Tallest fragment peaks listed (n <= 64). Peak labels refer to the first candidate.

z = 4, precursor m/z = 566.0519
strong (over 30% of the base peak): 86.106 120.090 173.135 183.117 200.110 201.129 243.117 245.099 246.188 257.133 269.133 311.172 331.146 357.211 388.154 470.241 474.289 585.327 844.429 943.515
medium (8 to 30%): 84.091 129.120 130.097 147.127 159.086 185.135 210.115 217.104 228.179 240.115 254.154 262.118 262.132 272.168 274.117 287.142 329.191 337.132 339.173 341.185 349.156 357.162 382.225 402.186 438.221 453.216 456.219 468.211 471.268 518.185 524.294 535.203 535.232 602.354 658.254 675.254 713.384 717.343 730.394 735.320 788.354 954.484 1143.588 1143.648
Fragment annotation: b_2 (262.118), b_3-H2O (331.146), b_3 (349.156), y_3-H2O (357.211), y_4 (474.289), b_5-NH3 (518.185), y_5-NH3 (585.327), y_5 (602.354), y_6-NH3 (713.384), b_7 (735.320), b_8-H2O (788.354), y_8 (943.515), y_10 (1143.648)
Peptide: FNSADISALAQSLVNQQVEVK (prob. 0.90)
Chemical formula: C98H161N27O34 | Monoisotopic mass: 2260.1699 Da | Bonds covered: 7 of 20 | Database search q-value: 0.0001 | Residues the ladder does not order: F1-N2, A4-S7, A8-Q11, S12-L13, V14-Q16, V18-K21

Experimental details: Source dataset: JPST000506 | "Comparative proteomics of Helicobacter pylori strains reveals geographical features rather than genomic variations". Proteins were digested with trypsin.